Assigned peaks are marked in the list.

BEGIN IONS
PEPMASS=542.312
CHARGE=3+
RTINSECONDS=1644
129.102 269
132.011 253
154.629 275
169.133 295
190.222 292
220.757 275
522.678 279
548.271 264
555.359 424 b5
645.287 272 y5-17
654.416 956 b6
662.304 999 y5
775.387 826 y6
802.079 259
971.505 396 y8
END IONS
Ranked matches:
* KLEAIVPVINNQMR (good, 90%)
Modifications: none
Monoisotopic mass: 1623.9130 Da
Explained intensity: 61%
Cleavages seen: 4 of 13
Source protein: Adenylosuccinate synthetase (purA, A0A4P9C7V0)
Location: 156-169
Protein's organism: Eubacterium maltosivorans
Measured neutral mass: 1623.914 Da
Order not shown by the fragments: K1-I5, P7-V8, N10-R14

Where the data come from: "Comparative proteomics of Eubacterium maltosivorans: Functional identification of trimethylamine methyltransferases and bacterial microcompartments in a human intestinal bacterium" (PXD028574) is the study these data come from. The biological source of the sample is Eubacterium maltosivorans. The sample: material: cells; medium: basal medium with 2.5 g/L peptone and 2.5 g/L yeast extract; time: late exponential phase. Enzymatic digestion was performed using trypsin. Instrument: Orbitrap Exploris 480, HCD.